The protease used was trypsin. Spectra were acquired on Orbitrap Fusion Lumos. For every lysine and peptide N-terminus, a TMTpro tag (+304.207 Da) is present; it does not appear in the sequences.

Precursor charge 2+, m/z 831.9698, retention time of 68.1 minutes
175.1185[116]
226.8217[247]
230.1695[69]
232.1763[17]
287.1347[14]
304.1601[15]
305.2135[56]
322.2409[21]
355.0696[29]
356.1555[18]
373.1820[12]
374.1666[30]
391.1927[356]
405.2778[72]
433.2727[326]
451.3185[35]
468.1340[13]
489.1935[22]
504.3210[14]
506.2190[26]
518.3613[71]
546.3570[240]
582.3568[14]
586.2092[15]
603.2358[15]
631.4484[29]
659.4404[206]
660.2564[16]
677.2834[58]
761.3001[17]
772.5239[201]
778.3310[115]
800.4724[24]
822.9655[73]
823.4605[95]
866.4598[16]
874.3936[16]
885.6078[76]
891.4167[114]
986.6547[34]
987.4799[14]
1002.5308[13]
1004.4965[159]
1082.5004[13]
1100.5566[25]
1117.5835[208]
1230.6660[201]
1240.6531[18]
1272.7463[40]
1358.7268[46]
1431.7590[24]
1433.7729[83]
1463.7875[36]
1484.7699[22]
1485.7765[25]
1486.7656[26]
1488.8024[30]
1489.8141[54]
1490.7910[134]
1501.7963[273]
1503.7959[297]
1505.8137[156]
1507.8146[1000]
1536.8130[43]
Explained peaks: 175.1185 = y1 +R, 304.1601 = y2 +E, 391.1927 = y3 +S, 506.2190 = y4 +D, 677.2834 = y6 +GN, 778.3310 = y7 +T, 891.4167 = y8 +L, 1004.4965 = y9 +L, 1117.5835 = y10 +I, 1230.6660 = y11 +I, 433.2727 = b1 +Q, 546.3570 = b2 +I, 659.4404 = b3 +I, 772.5239 = b4 +L, 885.6078 = b5 +L, 986.6547 = b6 +T, 1272.7463 = b9 +GND, 287.1347 = y2-NH3, 373.1820 = y3-H2O, 374.1666 = y3-NH3, 489.1935 = y4-NH3, 603.2358 = y5-NH3, 660.2564 = y6-NH3, 761.3001 = y7-NH3, 874.3936 = y8-NH3, 987.4799 = y9-NH3, 1100.5566 = y10-NH3, 405.2778 = a1, 518.3613 = a2, 631.4484 = a3, 822.9655 = p-H2O++, 823.4605 = p-NH3++, 305.2135 = cleaved tag
Candidate: QIILLTGNDSER - very strong
Monoisotopic mass: 1661.9273 Da | Precursor error: -1.3 ppm | Backbone bonds with an ion: 10 of 11 | Measured neutral mass: 1661.925 Da | Residues whose order the peaks leave open: G7-N8